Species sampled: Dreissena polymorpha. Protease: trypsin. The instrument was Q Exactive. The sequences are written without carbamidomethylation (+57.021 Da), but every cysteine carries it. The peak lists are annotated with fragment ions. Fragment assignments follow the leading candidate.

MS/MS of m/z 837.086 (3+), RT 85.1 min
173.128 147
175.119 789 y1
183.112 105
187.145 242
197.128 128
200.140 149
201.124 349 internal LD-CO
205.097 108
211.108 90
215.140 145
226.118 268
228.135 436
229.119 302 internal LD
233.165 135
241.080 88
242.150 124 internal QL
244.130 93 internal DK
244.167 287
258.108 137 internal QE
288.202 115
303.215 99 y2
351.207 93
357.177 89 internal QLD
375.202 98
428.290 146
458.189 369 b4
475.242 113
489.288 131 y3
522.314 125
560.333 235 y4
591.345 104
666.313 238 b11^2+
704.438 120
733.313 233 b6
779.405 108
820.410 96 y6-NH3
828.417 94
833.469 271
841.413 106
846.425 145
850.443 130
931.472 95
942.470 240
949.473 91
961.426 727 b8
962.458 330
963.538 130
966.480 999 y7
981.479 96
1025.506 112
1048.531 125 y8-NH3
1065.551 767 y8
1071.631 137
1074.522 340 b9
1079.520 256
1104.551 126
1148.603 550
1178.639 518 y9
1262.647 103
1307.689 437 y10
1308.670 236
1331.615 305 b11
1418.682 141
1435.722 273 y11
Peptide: (ac)-GDKDFQLDLQELVENYAWKR 98%
Modifications: acetylation on the N-terminus; Elemental formula: C113H169N29O36; Calculated mass: 2508.2285 Da; Bond coverage: 12 of 19; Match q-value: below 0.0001; From protein: Uncharacterized protein (DPMN_143675, A0A9D4GE57); Position in protein: 2-21; Protein's organism: Dreissena polymorpha; Observed mass: 2508.236 Da